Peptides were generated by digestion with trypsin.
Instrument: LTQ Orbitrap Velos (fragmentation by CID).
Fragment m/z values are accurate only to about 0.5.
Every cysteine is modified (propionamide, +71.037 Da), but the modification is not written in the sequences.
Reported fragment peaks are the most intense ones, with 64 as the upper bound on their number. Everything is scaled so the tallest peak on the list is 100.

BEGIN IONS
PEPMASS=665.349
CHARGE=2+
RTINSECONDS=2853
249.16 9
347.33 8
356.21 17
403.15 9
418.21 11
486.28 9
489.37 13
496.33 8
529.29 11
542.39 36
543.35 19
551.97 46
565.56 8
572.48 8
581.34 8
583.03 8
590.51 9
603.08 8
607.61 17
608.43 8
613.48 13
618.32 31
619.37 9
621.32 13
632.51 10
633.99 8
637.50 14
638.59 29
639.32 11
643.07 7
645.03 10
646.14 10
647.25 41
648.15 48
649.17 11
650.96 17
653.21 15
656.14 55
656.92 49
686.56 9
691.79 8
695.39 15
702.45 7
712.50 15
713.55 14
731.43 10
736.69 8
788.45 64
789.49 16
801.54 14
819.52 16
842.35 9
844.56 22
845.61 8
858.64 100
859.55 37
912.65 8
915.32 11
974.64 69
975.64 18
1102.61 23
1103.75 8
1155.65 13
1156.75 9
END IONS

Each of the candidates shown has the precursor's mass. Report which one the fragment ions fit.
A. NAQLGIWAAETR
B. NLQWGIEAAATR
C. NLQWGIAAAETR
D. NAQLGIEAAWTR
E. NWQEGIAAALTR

Candidate B. Matched b and y ions per candidate: 3 for A, 15 for B, 11 for C, 3 for D and 2 for E.

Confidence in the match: 99%
Fragment annotation:
347.33,y3+
356.21,b3+
418.21,y4+
489.37,y5+
542.39,b4+
551.97,y10++
581.34,b5-H2O+
618.32,y6+
619.37,y6+ 13C
656.14,parent-H2O++
695.39,b6-NH3+
712.50,b6+
731.43,y7+
788.45,y8+
789.49,y8+ 13C
974.64,y9+
975.64,y9+ 13C
1102.61,y10+
1103.75,y10+ 13C
1155.65,b11+
1156.75,b11+ 13C